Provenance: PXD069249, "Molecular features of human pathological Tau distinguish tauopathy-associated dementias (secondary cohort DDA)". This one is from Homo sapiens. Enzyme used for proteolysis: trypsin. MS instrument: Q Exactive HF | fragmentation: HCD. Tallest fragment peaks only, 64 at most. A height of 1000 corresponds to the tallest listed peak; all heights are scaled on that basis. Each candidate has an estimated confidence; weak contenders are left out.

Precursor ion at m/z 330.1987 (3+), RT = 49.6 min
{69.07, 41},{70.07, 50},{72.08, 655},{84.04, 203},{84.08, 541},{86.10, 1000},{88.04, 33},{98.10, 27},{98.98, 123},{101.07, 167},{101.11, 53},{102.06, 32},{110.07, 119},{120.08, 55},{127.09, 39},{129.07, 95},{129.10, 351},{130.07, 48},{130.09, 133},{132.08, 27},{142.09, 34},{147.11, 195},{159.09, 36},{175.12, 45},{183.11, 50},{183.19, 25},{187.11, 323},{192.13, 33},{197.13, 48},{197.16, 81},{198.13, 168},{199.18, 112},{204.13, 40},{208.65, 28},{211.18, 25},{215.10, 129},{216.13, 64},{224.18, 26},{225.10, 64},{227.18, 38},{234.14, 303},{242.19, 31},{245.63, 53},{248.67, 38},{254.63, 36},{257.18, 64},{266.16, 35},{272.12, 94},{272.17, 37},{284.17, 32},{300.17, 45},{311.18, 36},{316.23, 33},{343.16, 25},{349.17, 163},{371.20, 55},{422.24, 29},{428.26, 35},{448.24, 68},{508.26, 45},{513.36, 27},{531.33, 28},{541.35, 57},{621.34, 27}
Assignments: 147.11 = y1, 234.14 = y2, 349.17 = y3, 448.24 = y4, 242.19 = b2, 428.26 = b3, 541.35 = b4, 129.10 = y1-H2O, 130.09 = y1-NH3, 216.13 = y2-H2O, 224.18 = b2-H2O, 101.11 = a1, 513.36 = a4, 272.17 = IW-CO internal, 300.17 = IW internal, 72.08 = imm(V), 84.08 = imm(K-NH3), 86.10 = imm(L/I), 88.04 = imm(D), 159.09 = imm(W)
Best candidate: KIWLVDSK (prob. 0.99)
Molecular formula: C47H77N11O12
Intensity explained: 57%
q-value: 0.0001
Source protein: NADP-dependent malic enzyme (ME1, P48163)
Residues: 330-337
Precursor neutral mass: 987.574 Da
Order taken from the database: K1-I2
Probably co-isolated: DVGAQILLHSHK [z=4] - 215.10 = b2, 272.12 = b3, 284.17 = y2, 343.16 = b4, 371.20 = y3, 508.26 = y4, 621.34 = y5